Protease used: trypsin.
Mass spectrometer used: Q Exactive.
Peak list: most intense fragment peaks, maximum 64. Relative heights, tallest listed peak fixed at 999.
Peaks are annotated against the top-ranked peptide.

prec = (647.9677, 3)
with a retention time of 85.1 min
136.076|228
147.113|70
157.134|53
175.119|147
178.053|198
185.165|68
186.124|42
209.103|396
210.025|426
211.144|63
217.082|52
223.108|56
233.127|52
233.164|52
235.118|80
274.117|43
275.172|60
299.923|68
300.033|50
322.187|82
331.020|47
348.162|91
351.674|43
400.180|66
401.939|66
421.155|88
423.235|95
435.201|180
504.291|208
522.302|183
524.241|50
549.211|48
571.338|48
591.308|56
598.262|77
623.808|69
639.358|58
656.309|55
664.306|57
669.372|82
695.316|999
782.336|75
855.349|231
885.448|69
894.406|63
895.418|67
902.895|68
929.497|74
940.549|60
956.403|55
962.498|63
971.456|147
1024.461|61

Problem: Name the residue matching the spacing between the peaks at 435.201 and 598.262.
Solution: They sit 163.061 apart, and that matches tyrosine (Y) (residue mass 163.063).

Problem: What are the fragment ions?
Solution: y1 +K 147.113, y2 +Q 275.172, y3 +C[Carbamidomethyl] 435.201, y4 +Y 598.262, y5 +P 695.316, y5++ 348.162, y6 +C[Carbamidomethyl] 855.349, y7 +T 956.403, b2 +AH 209.103, b3 +I 322.187, b4 +T 423.235, b5 +V 522.302, b6 +F 669.372, b8 +TD 885.448, b5-H2O 504.291, TD internal 217.082, C[Carbamidomethyl]PY internal 421.155, PYC[Carbamidomethyl]Q internal 549.211, imm(Y) 136.076

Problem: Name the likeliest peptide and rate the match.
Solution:
* AHITVFTDTTC[Carbamidomethyl]PYC[Carbamidomethyl]QK [firm]

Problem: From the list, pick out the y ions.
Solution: y1, y2, y3, y4, y5, y6 and y7.

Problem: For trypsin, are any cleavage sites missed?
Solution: The peptide contains none.